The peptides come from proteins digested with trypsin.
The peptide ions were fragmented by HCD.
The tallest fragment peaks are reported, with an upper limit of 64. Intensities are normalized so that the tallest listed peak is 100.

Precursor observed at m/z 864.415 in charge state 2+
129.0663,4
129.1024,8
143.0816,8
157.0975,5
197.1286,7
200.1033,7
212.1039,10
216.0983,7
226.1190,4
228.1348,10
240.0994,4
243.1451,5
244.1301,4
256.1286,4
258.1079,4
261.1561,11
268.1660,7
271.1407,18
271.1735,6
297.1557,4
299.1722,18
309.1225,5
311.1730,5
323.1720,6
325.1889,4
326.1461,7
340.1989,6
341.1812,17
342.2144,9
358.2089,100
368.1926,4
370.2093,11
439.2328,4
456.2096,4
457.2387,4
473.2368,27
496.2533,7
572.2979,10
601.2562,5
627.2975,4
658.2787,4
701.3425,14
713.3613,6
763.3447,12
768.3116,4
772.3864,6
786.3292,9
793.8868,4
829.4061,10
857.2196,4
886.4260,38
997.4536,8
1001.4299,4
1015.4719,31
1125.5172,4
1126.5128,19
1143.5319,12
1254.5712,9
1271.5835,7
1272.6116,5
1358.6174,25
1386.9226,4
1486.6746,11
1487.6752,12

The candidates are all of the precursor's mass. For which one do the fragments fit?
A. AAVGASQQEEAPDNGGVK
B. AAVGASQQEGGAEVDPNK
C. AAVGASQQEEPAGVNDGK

B
b and y ions matched in the spectrum: 12 for A, 18 for B and 11 for C.

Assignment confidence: 99%
Ions assigned: [(129.0663, "int(GA)"), (129.1024, "y1-H2O"), (143.0816, "b2"), (157.0975, "int(VG)"), (212.1039, "int(PN)"), (216.0983, "int(SQ)"), (228.1348, "int(AVG)"), (240.0994, "int(QE-H2O)"), (243.1451, "y2-H2O"), (244.1301, "y2-NH3"), (258.1079, "int(QE)"), (261.1561, "y2"), (299.1722, "b4"), (340.1989, "y3-H2O"), (341.1812, "y3-NH3"), (342.2144, "a5"), (358.2089, "y3"), (370.2093, "b5"), (439.2328, "b6-H2O"), (456.2096, "y4-NH3"), (457.2387, "b6"), (473.2368, "y4"), (572.2979, "y5"), (627.2975, "y12-H2O²⁺"), (701.3425, "y6"), (713.3613, "b8"), (772.3864, "y7"), (829.4061, "y8"), (886.4260, "y9"), (997.4536, "y10-H2O"), (1015.4719, "y10"), (1125.5172, "y11-H2O"), (1126.5128, "y11-NH3"), (1143.5319, "y11"), (1254.5712, "y12-NH3"), (1271.5835, "y12"), (1358.6174, "y13"), (1486.6746, "y15"), (1487.6752, "y15 13C")]